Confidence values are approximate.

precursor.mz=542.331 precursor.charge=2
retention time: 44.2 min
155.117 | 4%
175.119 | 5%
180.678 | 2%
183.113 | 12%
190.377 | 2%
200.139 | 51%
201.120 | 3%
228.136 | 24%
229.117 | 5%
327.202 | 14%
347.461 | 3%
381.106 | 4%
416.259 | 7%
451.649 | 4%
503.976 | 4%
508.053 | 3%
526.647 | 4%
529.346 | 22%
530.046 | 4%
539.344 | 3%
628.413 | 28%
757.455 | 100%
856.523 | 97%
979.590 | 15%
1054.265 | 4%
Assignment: NLVEVLLQR 99%
Modifications: none
Molecular formula: C48H86N14O14
Monoisotopic mass: 1082.6448 Da
Backbone bonds with an ion: 6 of 8
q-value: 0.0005
Order taken from the database: N1-L2, L7-Q8
Peak assignments:
155.117 | 4% none
175.119 | 5% y1+
180.678 | 2% none
183.113 | 12% none
190.377 | 2% none
200.139 | 51% a2+
201.120 | 3% none
228.136 | 24% b2+
229.117 | 5% int VE
327.202 | 14% b3+
347.461 | 3% none
381.106 | 4% none
416.259 | 7% y3+
451.649 | 4% none
503.976 | 4% none
508.053 | 3% none
526.647 | 4% none
529.346 | 22% y4+
530.046 | 4% none
539.344 | 3% none
628.413 | 28% y5+
757.455 | 100% y6+
856.523 | 97% y7+
979.590 | 15% none
1054.265 | 4% none

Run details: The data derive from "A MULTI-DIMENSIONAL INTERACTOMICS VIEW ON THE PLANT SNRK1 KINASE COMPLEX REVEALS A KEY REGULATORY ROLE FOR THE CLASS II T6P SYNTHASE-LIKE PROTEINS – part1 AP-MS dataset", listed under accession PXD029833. The sample analysed here came from Arabidopsis thaliana. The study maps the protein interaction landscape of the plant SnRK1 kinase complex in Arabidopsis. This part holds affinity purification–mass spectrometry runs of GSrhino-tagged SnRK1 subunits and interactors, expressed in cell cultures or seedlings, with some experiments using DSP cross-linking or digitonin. Digestion enzyme: trypsin.